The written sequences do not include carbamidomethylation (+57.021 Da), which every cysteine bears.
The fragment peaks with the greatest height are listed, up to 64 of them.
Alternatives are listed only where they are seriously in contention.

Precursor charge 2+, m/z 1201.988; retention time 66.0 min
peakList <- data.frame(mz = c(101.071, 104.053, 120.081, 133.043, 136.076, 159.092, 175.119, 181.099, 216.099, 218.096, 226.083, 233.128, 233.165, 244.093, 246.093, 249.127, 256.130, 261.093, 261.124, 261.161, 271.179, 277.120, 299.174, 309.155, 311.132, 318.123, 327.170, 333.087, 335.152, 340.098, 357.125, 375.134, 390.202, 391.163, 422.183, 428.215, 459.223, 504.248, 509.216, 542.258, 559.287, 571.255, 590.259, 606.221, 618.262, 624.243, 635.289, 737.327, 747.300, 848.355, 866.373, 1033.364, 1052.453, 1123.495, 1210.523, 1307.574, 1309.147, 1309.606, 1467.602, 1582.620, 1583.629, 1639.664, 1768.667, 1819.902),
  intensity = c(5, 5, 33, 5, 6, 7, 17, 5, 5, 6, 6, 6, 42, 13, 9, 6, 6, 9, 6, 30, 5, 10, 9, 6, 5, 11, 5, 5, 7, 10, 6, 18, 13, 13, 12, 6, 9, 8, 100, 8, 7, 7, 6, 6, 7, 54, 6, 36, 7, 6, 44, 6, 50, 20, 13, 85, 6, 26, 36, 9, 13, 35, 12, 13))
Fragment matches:
- y1, 175.119
- y2, 335.152
- y3, 422.183
- y4, 509.216
- y5, 624.243
- y6, 737.327
- y7, 866.373
- y8, 1052.453
- y9, 1123.495
- y10, 1210.523
- y11, 1307.574
- y12, 1467.602
- y13, 1582.620
- y14, 1639.664
- b2, 261.161
- b3, 390.202
- b4, 504.248
- b5, 635.289
- y2-NH3, 318.123
- y7-H2O, 848.355
- b5-NH3, 618.262
- b6-NH3, 747.300
- a2, 233.165
- internal EN-CO, 216.099
- internal NM-CO, 218.096
- internal EN-H2O, 226.083
- internal EN, 244.093
- internal NM, 246.093
- internal FE-CO, 249.127
- internal PSA, 256.130
- internal ME, 261.093
- internal FE, 277.120
- internal GDC, 333.087
- internal ENM-H2O, 357.125
- internal ENM, 375.134
- internal FEN, 391.163
- internal PSAWE, 571.255
- Imm-M, 104.053
- Imm-F, 120.081
- Imm-C(cam), 133.043
- Imm-W, 159.092
- y13 isotope, 1583.629
Assignment: LFENMEGDCPSAWEIDSSCR
Estimated probability: 0.99
Runners-up: none found
PTMs: only the fixed ones
Share of listed intensity explained: 83%
Cleavages seen: 18 of 19
Organism: Zalophus californianus

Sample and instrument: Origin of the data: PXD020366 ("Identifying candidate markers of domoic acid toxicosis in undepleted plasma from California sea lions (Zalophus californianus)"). Sample source (organism): Zalophus californianus. Experimental condition: material: plasma, undepleted. Peptides were generated by digestion with trypsin. Tandem mass spectra were obtained on Orbitrap Fusion Lumos.